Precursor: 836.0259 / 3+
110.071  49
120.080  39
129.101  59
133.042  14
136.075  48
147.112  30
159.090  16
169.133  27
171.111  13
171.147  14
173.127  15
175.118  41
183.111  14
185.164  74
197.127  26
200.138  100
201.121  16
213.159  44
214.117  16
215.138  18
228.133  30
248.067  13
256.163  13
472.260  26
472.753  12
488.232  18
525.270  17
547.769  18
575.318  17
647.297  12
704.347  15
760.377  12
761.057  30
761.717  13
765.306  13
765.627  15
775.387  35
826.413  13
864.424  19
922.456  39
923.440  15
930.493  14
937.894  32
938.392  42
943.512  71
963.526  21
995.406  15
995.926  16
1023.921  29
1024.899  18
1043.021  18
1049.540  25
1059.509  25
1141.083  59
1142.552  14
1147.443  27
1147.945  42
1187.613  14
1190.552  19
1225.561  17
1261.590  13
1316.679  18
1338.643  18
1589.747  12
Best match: VLSC(+57.02)GN(+0.98)GGSHC(+57.02)DAMHFAEELTGR [90%]
Monoisotopic mass: 2505.0471 Da
Intensity explained: 37%
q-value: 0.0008
Stretches of unproven order: V1-L2, S3-C4, G7-D12, E19-G22
Ion assignments: Imm-H (110.071), Imm-F (120.080), Imm-C(cam) (133.042), y1 (175.118), a2 (185.164), b2 (213.159), y5 (575.318), y6 (704.347), y7 (775.387), y8 (922.456), y17^2 (937.894), y17^2 M+1 (938.392), y18^2 (995.406), y19^2 (1023.921), y9 (1059.509), y21^2 (1147.443), y21^2 M+1 (1147.945), y10 (1190.552), y11 (1261.590)

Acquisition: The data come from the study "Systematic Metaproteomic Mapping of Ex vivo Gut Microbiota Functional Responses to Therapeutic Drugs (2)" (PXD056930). The sample: organism: human gut metagenome; material: feces (ex vivo cultured gut microbiota). The proteins had been digested by trypsin. MS2 spectra: HCD, acquired on Orbitrap Exploris 480.